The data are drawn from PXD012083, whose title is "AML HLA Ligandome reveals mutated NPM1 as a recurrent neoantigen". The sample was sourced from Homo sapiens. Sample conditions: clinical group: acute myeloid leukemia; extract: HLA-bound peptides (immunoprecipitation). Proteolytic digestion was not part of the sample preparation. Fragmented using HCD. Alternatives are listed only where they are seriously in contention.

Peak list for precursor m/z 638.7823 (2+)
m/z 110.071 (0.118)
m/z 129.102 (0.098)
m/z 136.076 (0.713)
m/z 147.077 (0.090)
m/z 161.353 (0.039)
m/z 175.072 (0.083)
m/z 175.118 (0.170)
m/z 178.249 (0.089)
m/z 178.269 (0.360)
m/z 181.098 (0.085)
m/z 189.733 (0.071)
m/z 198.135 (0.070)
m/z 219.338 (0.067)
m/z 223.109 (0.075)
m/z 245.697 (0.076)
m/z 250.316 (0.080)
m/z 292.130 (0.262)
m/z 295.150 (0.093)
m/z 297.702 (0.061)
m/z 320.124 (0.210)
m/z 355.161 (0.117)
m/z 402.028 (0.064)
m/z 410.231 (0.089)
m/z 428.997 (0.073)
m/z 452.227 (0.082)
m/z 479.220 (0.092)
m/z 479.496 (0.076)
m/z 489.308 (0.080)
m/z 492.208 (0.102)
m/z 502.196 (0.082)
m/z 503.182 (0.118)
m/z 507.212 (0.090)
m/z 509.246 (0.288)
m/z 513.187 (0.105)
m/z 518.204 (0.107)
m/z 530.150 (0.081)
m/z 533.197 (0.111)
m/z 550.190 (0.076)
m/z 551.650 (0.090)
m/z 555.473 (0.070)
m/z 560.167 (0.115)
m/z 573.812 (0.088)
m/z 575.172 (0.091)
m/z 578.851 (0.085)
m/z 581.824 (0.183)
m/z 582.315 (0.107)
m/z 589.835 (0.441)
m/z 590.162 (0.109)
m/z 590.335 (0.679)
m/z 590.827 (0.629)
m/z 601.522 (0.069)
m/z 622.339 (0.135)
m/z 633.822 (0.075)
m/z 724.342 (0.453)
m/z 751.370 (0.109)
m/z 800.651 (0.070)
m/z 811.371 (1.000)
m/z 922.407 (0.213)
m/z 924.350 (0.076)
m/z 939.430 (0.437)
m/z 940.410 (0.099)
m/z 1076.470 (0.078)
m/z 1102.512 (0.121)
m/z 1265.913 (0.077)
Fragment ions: y8 (811.371), imm Y (136.076), y7 (724.342), y9 (939.430), y5 (509.246), y9-NH3 (922.407), b3-H2O (320.124), y1 (175.118), a2 (147.077), b2 (175.072), y4 (452.227)
Matches: {"SSYQSSQGGYGR": "firm"}
PTMs: none | Elemental formula: C52H77N17O21 | Precursor error: +1.6 ppm | Organism: Homo sapiens | Measured neutral mass: 1275.550 Da | Order not fixed by the main ion series: S6-Q7, G9-G11